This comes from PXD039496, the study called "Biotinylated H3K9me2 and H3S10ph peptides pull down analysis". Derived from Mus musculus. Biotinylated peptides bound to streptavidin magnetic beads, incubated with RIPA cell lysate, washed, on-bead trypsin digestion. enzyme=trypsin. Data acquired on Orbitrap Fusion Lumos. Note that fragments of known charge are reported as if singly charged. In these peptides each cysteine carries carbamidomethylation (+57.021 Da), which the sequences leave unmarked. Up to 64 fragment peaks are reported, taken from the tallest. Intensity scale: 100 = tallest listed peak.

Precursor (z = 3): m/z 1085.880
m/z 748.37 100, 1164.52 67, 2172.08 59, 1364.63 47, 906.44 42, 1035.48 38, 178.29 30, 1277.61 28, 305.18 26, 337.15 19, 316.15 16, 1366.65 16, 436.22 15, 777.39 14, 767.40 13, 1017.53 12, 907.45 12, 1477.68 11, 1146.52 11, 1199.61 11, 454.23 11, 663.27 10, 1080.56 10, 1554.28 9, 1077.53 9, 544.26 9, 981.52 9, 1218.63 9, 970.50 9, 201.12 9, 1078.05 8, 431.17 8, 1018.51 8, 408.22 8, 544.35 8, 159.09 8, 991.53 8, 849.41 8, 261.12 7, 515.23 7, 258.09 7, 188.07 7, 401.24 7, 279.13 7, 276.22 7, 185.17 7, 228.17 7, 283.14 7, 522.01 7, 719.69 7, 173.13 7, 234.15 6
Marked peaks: internal LS-28 at 173.13, internal LS at 201.12, internal VK at 228.17, y2 at 234.15, internal PC at 258.09, y3 at 305.18, internal DLS at 316.15, b3-18 at 337.15, b4-18 at 436.22, b4 at 454.23, internal PCSVA at 515.23, y7 at 748.37, b14-17^2 at 767.40, y8 at 849.41, y9 at 906.44, b18-17^2 at 981.52, b9-18 at 1017.53, b9-17 at 1018.51, y10 at 1035.48, y11-18 at 1146.52, y11 at 1164.52, b11-17 at 1218.63, y12 at 1277.61, y13 at 1364.63
Proposed sequence: EPQVKPQLDLSIDSLDLSLEEGTPCSVASK (prob. 0.90)
Mods: only the fixed ones
Chemical formula: C139H231N35O52S
Source protein: Nuclear mitotic apparatus protein 1 (Numa1, E9Q7G0)
Residues: 1693-1722
Neutral mass: 3254.618 Da
Residues the ladder does not order: E1-V4, K5-L17, P24-V27, S29-K30